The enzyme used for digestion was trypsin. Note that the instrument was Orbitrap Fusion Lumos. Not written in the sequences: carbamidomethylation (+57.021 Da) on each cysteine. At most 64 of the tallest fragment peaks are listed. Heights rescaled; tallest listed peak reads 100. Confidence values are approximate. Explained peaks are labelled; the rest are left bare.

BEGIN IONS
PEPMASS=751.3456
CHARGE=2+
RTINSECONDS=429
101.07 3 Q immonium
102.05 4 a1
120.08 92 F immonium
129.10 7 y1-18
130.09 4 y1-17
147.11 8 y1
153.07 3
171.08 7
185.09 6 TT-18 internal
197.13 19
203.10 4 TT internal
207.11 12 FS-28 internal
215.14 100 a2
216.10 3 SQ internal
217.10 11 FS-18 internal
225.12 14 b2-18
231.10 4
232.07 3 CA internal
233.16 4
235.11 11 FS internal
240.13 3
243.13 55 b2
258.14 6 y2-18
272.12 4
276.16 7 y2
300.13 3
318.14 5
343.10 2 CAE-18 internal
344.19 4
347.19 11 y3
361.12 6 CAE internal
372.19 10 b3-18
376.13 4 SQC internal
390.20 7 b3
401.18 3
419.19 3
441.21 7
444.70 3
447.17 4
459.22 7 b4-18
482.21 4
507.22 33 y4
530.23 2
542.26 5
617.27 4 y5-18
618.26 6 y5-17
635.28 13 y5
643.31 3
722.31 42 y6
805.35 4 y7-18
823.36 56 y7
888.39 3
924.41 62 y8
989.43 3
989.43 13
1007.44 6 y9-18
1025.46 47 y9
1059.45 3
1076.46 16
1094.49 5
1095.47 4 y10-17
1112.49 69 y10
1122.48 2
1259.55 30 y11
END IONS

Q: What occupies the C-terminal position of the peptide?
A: Residue: lysine (K).

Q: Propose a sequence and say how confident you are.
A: ELFSTTTSQCAEK
ID confidence: 0.99
Close rivals: nothing close

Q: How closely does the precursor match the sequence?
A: The computed m/z is 751.3456; the error is therefore 0.0 ppm.

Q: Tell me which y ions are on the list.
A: y1, y2, y3, y4, y5, y6, y7, y8, y9, y10 and y11.

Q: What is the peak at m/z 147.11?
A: The peak at m/z 147.11 is y1: the last residue (K), charge 1+.

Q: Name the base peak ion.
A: It is a2 at m/z 215.14: the first 2 residues (EL), charge 1+, minus CO.